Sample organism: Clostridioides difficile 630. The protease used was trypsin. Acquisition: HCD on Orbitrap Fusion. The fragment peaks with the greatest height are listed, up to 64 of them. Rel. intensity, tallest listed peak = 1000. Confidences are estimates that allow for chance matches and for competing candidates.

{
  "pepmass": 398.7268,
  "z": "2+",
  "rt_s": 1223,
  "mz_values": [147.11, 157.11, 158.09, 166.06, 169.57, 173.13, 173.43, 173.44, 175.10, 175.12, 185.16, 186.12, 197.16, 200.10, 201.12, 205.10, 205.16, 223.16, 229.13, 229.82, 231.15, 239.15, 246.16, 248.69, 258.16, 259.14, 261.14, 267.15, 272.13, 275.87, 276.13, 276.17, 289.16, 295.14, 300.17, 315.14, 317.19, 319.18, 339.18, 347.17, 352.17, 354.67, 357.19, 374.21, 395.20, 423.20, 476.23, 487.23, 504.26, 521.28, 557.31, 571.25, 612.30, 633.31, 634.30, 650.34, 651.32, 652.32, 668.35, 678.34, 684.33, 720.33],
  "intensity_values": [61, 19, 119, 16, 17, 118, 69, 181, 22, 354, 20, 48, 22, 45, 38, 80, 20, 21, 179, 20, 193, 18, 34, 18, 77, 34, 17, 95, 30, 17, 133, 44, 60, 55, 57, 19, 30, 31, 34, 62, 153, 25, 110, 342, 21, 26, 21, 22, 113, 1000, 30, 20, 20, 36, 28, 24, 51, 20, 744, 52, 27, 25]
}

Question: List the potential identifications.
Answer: KFFGAAR, very high, 99%

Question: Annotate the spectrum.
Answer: y1 +R 175.12 | y2 +A 246.16 | y3 +A 317.19 | y4 +G 374.21 | y5 +F 521.28 | y6 +F 668.35 | b2 +KF 276.17 | y1-H2O 157.11 | y1-NH3 158.09 | y2-NH3 229.13 | y3-NH3 300.17 | y4-NH3 357.19 | y5-NH3 504.26 | y6-NH3 651.32 | b2-H2O 258.16 | b2-NH3 259.14 | b5-H2O^2+ 267.15 | int. GAA 200.10 | int. FG 205.10 | int. FGA 276.13 | int. FF 295.14 | int. FGAA 347.17 | int. FFG 352.17 | int. FFGA 423.20

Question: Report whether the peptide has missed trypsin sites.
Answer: 1, C-terminal to K1.

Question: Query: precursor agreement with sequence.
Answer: The theoretical value, m/z 398.7269, yields a relative error of -0.1 ppm.

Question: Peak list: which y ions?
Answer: y1, y2, y3, y4, y5 and y6.

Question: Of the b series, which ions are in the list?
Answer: b2.